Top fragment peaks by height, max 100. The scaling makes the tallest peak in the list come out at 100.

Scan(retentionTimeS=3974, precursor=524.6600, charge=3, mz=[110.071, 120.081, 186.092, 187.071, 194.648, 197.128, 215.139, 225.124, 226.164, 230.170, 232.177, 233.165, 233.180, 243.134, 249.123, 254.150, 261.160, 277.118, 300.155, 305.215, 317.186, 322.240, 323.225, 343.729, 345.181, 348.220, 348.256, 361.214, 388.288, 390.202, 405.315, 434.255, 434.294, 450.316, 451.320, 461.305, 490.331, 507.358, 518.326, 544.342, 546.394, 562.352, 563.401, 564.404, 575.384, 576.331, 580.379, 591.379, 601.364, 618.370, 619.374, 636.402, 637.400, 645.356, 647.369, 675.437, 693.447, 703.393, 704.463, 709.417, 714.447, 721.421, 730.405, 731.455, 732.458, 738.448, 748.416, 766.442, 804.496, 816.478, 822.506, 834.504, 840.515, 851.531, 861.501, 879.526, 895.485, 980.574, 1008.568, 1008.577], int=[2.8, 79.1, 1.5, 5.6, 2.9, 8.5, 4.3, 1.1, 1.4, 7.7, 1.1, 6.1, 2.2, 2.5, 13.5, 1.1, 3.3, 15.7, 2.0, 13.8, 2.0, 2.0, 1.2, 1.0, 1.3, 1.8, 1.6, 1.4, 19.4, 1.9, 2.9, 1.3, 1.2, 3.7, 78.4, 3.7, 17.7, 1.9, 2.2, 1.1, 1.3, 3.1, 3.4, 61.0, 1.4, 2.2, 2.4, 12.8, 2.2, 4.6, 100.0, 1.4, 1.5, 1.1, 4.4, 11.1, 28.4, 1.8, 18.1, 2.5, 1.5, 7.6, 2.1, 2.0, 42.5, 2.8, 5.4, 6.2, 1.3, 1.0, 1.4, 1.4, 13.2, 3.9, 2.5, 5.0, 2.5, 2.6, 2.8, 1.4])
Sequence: K(tmtpro)GEIFELK(tmtpro) [90%]
PTMs: a TMTpro tag on K1 and a TMTpro tag on K8; Formula: C61[13C]14H124N12[15N]4O19; Monoisotopic mass: 1570.9580 Da; Backbone bonds with an ion: 6 of 7; Precursor neutral mass: 1570.958 Da
What each peak is:
  120.081 Imm-F
  187.071 int GE
  215.139 int EI-CO
  225.124 int EI-H2O
  226.164 y1^2
  233.165 int IF-CO
  243.134 int EI
  249.123 int FE-CO
  261.160 int IF
  277.118 int FE
  300.155 int GEI
  305.215 whole tag
  390.202 int EIF
  405.315 a1
  434.294 y1-NH3
  451.320 y1
  490.331 b2
  546.394 y2-H2O
  564.404 y2
  591.379 a3
  601.364 b3-H2O
  619.374 b3
  675.437 y3-H2O
  693.447 y3
  704.463 a4
  714.447 b4-H2O
  732.458 b4
  822.506 y4-H2O
  840.515 y4
  851.531 a5
  879.526 b5
  980.574 a6
  1008.568 b6

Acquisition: The sample originates from Rattus norvegicus. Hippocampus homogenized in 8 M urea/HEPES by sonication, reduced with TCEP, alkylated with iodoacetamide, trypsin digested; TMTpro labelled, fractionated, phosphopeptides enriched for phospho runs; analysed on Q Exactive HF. The digestion used trypsin. Recorded on Q Exactive HF.